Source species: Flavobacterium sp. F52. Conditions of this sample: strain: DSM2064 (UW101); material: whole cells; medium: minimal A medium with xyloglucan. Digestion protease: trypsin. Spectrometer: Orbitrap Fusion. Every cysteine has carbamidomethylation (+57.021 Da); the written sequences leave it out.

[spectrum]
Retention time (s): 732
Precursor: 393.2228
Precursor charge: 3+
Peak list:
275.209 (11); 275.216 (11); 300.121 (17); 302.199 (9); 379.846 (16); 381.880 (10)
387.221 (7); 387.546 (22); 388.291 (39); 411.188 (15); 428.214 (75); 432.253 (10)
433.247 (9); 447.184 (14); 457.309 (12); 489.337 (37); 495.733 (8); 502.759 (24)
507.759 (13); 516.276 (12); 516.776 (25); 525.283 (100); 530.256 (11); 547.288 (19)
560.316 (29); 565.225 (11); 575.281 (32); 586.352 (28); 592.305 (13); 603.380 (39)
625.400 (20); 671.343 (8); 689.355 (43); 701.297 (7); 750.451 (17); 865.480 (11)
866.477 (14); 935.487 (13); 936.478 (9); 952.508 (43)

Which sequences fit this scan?
KPSDFNTLKK
Est. probability: 0.99

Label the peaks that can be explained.
| m/z | ion |
|---|---|
| 275.209 | y2 |
| 300.121 | int. PSD |
| 302.199 | y5 2+ |
| 387.221 | precursor-H2O 3+ |
| 387.546 | precursor-NH3 3+ |
| 388.291 | y3 |
| 411.188 | b4-NH3 |
| 428.214 | b4 |
| 433.247 | y7 2+ |
| 447.184 | int. PSDF |
| 489.337 | y4 |
| 507.759 | b9-NH3 2+ |
| 516.276 | b9 2+ |
| 516.776 | y9-NH3 2+ |
| 525.283 | y9 2+ |
| 547.288 | a5 |
| 575.281 | b5 |
| 586.352 | y5-NH3 |
| 603.380 | y5 |
| 750.451 | y6 |
| 865.480 | y7 |
| 935.487 | y8-NH3 |
| 952.508 | y8 |

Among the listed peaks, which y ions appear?
y2, y3, y4, y5, y6, y7, y8 and y9.

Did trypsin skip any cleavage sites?
The count is 1, after K9.

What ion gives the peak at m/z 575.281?
Peak m/z 575.281 -> b5: the first 5 residues (KPSDF), charge 1+.